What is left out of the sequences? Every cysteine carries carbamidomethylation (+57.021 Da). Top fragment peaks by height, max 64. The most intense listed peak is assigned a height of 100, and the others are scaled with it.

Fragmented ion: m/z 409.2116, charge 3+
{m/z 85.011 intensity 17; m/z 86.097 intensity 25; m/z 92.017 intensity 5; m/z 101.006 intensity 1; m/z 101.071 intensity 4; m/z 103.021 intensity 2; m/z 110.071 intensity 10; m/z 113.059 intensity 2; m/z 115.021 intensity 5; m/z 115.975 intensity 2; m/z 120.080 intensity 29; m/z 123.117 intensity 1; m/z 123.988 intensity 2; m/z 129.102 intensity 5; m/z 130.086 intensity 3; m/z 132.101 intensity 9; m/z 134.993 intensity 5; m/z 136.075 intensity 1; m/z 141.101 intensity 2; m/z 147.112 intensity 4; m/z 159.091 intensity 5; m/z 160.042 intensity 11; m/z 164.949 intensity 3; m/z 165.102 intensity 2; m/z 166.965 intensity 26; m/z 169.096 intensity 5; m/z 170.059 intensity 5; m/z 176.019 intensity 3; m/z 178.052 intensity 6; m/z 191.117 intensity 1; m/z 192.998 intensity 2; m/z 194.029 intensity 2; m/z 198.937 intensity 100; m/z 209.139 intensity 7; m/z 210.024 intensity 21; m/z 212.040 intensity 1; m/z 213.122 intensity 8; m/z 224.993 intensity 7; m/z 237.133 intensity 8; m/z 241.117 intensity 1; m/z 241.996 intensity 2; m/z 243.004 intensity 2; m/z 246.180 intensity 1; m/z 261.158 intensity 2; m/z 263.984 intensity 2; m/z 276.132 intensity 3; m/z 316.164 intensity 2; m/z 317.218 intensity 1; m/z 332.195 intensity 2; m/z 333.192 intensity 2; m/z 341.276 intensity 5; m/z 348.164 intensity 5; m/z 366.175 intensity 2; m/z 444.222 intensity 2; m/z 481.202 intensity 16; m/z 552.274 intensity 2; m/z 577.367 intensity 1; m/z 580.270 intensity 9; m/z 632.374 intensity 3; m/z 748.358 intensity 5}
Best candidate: HVEDVPAFQAL [99%]
Modified residues: none
Chemical formula: C56H84N14O17
Mass error: -0.7 ppm
Intensity explained: 32%
Protein: Zinc-alpha-2-glycoprotein (AZGP1, P25311)
Taxon: Homo sapiens
Specificity: one end was not made by the enzyme
Annotation:
ion	m/z
immonium L/I	86.097
immonium Q	101.071
immonium H	110.071
immonium F	120.080
y1	132.101
a2	209.139
b2	237.133
PAF internal	316.164
b3-H2O	348.164
b3	366.175
PAFQ internal	444.222
b4	481.202
a5	552.274
b5	580.270
b7	748.358

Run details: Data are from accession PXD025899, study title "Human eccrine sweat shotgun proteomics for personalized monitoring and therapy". This sample is of Homo sapiens origin. Recorded for this sample: material: eccrine sweat; clinical group: healthy. Protease used: trypsin. The instrument used was Q Exactive Plus. Charge deconvolution was applied to those fragments whose charge was readable.